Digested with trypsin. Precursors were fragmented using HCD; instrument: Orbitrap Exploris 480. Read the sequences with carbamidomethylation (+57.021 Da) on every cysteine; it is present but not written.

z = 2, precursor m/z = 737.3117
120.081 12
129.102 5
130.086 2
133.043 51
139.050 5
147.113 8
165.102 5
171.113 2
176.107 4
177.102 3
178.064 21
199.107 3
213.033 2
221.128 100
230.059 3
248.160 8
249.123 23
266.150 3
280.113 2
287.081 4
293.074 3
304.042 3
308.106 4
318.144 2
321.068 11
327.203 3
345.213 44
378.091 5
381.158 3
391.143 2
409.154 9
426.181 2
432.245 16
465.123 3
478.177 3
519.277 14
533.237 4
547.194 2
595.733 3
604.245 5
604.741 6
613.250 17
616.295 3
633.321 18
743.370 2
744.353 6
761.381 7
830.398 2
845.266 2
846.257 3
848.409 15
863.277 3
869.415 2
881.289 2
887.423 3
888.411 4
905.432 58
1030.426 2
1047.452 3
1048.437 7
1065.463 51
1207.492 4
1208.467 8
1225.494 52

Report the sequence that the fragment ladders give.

The precursor's neutral mass is 1472.609 Da, given m/z 737.3117 and charge 2+.

y series, reading in from the C-terminus, initial value water plus a proton (19.018):
y1 147.113: +128.095 = K
y2 248.160: +101.047 = T
y3 345.213: +97.053 = P
y4 432.245: +87.032 = S
y5 519.277: +87.032 = S
y6 633.321: +114.044 = N
y7 761.381: +128.060 = Q
y8 848.409: +87.028 = S
y9 905.432: +57.023 = G
y10 1065.463: +160.031 = C(+57.02)
y11 1225.494: +160.031 = C(+57.02)
From the end of the y ladder to the whole peptide (MH+): 248.12 = a gap (could be F + T, in either order)

From a start of one proton (1.007), the b ions read from the N-terminal end:
b2 249.123: +248.116 = a gap (could be F + T, in either order)
b3 409.154: +160.031 = C(+57.02)

The steps fix [248.116 Da]CCGSQNSSPTK, where a mass stands for residues that they leave open.

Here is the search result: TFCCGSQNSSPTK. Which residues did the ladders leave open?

The gap of 248.116 is TF, calculated 248.116.
The peptide's calculated mass is 1472.602 Da.

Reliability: very high, 99%
Fragment matches: 147.113 y1 +K | 248.160 y2 +T | 345.213 y3 +P | 432.245 y4 +S | 519.277 y5 +S | 633.321 y6 +N | 761.381 y7 +Q | 848.409 y8 +S | 905.432 y9 +G | 1065.463 y10 +C | 533.237 y10^2 | 1225.494 y11 +C | 613.250 y11^2 | 249.123 b2 +TF | 409.154 b3 +C | 129.102 y1-18 | 130.086 y1-17 | 327.203 y3-18 | 616.295 y6-17 | 743.370 y7-18 | 744.353 y7-17 | 830.398 y8-18 | 887.423 y9-18 | 888.411 y9-17 | 1047.452 y10-18 | 1048.437 y10-17 | 1207.492 y11-18 | 604.245 y11-18^2 | 604.741 y11-17^2 | 391.143 b3-18 | 221.128 a2 | 381.158 a3 | 171.113 internal PT-28 | 199.107 internal PT | 280.113 internal FC-28 | 293.074 internal CC-28 | 308.106 internal FC | 321.068 internal CC | 378.091 internal CCG | 465.123 internal CCGS | 120.081 F immonium | 133.043 C(cam) immonium